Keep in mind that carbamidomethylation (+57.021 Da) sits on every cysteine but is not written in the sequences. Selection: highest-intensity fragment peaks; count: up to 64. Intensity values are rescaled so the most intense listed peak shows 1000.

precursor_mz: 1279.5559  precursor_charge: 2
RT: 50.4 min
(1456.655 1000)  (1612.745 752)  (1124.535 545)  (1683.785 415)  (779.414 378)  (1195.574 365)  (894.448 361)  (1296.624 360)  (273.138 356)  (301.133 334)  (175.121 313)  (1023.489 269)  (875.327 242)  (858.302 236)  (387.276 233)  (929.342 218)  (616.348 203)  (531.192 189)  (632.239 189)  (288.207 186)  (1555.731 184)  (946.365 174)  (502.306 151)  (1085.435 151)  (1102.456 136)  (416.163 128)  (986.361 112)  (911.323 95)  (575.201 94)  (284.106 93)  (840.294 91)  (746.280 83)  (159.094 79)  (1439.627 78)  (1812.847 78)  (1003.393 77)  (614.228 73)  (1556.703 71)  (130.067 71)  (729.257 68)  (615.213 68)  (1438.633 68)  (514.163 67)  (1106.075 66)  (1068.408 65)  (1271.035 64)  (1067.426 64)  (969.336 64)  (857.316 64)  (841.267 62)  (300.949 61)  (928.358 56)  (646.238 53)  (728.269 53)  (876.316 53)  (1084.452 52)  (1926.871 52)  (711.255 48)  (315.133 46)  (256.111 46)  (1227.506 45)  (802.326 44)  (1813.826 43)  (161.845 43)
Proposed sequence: NWDDTNEAGVCTATEDYNDVIR
Assignment confidence: 99%
Elemental formula: C105H156N30O43S
Calculated mass: 2557.0663 Da
Cleavages seen: 20 of 21
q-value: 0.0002
Protein: tRNA-specific 2-thiouridylase MnmA (mnmA, A0AAW9K9J1)
Position in protein: 45-66
Observed mass: 2557.097 Da
Stretches of unproven order: N1-W2
Marked peaks:
175.121	y1
288.207	y2
387.276	y3
502.306	y4
616.348	y5
779.414	y6
894.448	y7
1023.489	y8
1124.535	y9
1195.574	y10
1296.624	y11
1456.655	y12
1555.731	y13
1612.745	y14
1683.785	y15
1926.871	y17
301.133	b2
416.163	b3
531.192	b4
632.239	b5
746.280	b6
875.327	b7
946.365	b8
1003.393	b9
1102.456	b10
1438.633	y12-18
1439.627	y12-17
284.106	b2-17
514.163	b4-17
614.228	b5-18
615.213	b5-17
728.269	b6-18
729.257	b6-17
857.316	b7-18
858.302	b7-17
928.358	b8-18
929.342	b8-17
986.361	b9-17
1084.452	b10-18
1085.435	b10-17
273.138	a2
1271.035	precursor-17^2
315.133	internal-NEA
159.094	immonium W

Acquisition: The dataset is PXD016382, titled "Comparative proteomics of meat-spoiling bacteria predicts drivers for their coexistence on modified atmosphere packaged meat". Experimental condition: material: bacterial cells; medium: meat simulation medium; time: exponential growth phase. Proteolysis was carried out with trypsin. Fragment spectra were generated by HCD and measured on Q Exactive HF-X.